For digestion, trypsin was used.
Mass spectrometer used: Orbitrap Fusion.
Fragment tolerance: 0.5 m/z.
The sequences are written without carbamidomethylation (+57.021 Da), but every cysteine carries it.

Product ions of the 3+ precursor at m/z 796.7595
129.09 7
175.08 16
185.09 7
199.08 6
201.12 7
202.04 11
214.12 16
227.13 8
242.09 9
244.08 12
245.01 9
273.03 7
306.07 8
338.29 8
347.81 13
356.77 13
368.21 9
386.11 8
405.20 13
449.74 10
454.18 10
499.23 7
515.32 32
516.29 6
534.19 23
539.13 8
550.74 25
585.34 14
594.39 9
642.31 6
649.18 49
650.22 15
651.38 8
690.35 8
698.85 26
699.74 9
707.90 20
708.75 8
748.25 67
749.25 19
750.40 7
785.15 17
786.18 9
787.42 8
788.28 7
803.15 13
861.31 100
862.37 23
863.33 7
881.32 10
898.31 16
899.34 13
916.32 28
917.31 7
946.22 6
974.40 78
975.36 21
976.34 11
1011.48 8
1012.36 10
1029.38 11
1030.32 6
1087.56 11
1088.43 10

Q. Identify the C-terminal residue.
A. That is arginine (R).

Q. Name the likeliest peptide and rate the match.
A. {"QILNSCSIIASNLLLVDEVMR": 0.99}

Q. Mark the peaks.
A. 175.08 (y1+) | 214.12 (a2+) | 242.09 (b2+) | 306.07 (y2+) | 405.20 (y3+) | 515.32 (b9++) | 534.19 (y4+) | 539.13 (b5-NH3+) | 550.74 (b10++) | 585.34 (b11-H2O++) | 594.39 (b11++) | 642.31 (b12-H2O++) | 649.18 (y5+) | 650.22 (y5+ isotope) | 698.85 (b13-H2O++) | 707.90 (b13++) | 748.25 (y6+) | 749.25 (y6+ isotope) | 803.15 (b7+) | 861.31 (y7+) | 862.37 (y7+ isotope) | 898.31 (b8-H2O+) | 916.32 (b8+) | 917.31 (b8+ isotope) | 974.40 (y8+) | 975.36 (y8+ isotope) | 1011.48 (b9-H2O+) | 1012.36 (b9-NH3+) | 1029.38 (b9+) | 1030.32 (b9+ isotope) | 1087.56 (y9+)